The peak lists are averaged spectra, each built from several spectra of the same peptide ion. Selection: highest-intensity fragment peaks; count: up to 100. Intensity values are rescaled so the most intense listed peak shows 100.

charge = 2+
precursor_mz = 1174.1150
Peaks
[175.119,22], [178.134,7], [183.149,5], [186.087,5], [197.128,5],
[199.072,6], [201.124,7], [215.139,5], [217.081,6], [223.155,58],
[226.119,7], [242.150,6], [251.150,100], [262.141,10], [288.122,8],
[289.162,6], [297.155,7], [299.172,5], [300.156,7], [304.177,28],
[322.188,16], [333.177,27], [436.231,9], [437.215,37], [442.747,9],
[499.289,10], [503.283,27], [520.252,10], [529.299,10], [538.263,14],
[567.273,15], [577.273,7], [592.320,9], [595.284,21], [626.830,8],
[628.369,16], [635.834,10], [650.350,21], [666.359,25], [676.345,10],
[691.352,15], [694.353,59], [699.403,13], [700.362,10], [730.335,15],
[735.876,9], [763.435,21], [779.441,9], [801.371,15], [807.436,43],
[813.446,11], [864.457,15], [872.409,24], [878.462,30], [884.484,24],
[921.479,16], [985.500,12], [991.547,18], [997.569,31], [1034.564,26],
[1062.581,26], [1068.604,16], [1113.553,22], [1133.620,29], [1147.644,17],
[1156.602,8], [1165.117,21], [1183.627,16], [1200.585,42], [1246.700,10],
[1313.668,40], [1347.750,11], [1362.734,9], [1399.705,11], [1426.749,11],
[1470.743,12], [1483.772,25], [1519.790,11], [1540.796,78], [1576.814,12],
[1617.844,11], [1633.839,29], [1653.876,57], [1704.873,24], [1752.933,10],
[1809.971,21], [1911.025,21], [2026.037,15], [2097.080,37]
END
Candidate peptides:
1) HLADTGVLGGIISGAIAAYMFNR, probability 99%
Molecular formula: C105H167N29O30S; Theoretical neutral mass: 2346.2154 Da; Share of listed intensity explained: 64%; Bonds covered: 20 of 22
Peak assignments: y(1) 175.119, DT-H2O internal 199.072, IS internal 201.124, DT internal 217.081, a(2) 223.155, GAI internal 242.150, b(2) 251.150, ADT internal 288.122, y(2) 289.162, LAD internal 300.156, b(3)-H2O 304.177, b(3) 322.188, y(3) 436.231, b(4) 437.215, b(5)-H2O 520.252, b(5) 538.263, y(4) 567.273, b(6)-H2O 577.273, b(6) 595.284, a(7) 666.359, b(7)-H2O 676.345, b(7) 694.353, y(5) 730.335, a(8) 779.441, y(6) 801.371, b(8) 807.436, b(9) 864.457, y(7) 872.409, b(10) 921.479, y(8) 985.500, b(11) 1034.564, y(10) 1113.553, b(12) 1147.644, parent-H2O++ 1165.117, y(11) 1200.585, y(12) 1313.668, b(15) 1362.734, y(13) 1426.749, y(14) 1483.772, y(15) 1540.796, y(16) 1653.876, y(17) 1752.933, y(18) 1809.971, y(19) 1911.025, y(20) 2026.037, y(21) 2097.080

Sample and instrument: The sample analysed here came from Escherichia coli. The spectra were recorded with HCD fragmentation.